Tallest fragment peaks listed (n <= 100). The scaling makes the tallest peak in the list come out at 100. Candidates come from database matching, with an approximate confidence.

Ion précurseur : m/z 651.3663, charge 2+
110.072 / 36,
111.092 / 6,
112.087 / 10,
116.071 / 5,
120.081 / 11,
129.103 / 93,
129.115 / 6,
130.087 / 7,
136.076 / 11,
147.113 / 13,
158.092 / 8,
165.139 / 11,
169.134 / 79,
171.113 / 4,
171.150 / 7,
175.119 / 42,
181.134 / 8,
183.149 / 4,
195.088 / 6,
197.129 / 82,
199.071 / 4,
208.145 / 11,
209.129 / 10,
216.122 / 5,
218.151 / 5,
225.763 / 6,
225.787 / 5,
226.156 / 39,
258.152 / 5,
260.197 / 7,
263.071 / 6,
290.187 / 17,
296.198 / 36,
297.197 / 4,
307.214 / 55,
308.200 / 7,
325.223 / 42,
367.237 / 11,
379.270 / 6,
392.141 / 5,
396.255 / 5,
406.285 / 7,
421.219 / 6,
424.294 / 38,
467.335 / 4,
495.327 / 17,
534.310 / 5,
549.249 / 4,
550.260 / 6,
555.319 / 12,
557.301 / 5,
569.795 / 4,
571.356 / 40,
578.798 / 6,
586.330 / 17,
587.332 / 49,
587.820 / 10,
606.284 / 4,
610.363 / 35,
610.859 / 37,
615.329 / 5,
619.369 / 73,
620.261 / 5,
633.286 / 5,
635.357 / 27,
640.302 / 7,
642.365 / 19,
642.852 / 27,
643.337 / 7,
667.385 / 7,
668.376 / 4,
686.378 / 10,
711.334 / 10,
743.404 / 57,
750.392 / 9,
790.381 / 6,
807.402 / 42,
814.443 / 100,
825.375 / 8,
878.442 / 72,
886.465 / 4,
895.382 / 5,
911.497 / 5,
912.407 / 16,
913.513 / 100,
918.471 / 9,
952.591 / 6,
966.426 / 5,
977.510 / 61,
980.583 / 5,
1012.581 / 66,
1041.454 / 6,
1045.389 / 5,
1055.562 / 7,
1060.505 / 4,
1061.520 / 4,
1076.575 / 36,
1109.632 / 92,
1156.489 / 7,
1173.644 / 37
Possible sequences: {"KPVVAGDTLVM(ox)R": 0.99}
Calculated mass: 1300.7173 Da
Matched intensity: 61%
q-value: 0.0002
Observed mass: 1300.718 Da
Assignments: imm R-NH3 112.09, imm R 129.12, y1-NH3 158.09, y1 175.12, b2-H2O 208.15, b2-NH3 209.13, b2 226.16, internal PVV 296.20, b3-H2O 307.21, b3-NH3 308.20, b3 325.22, internal PVVA 367.24, b4-H2O 406.29, y3 421.22, b4 424.29, a5 467.34, b5 495.33, y4 534.31, y5-CH4SO 571.36, y11-NH3++ 578.80, parent-CH4SO++ 619.37, y5 635.36, parent-H2O++ 642.37, parent-NH3++ 642.85, b7 667.39, y7-CH4SO 743.40, y6 750.39, y7-NH3 790.38, y7 807.40, y8-CH4SO 814.44, y8 878.44, y9-CH4SO 913.51, a10 952.59, y9 977.51, b10 980.58, y10-CH4SO 1012.58, y10 1076.58, y11-CH4SO 1109.63, y11 1173.64

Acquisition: The peptides come from proteins digested with trypsin. Frag. method: HCD.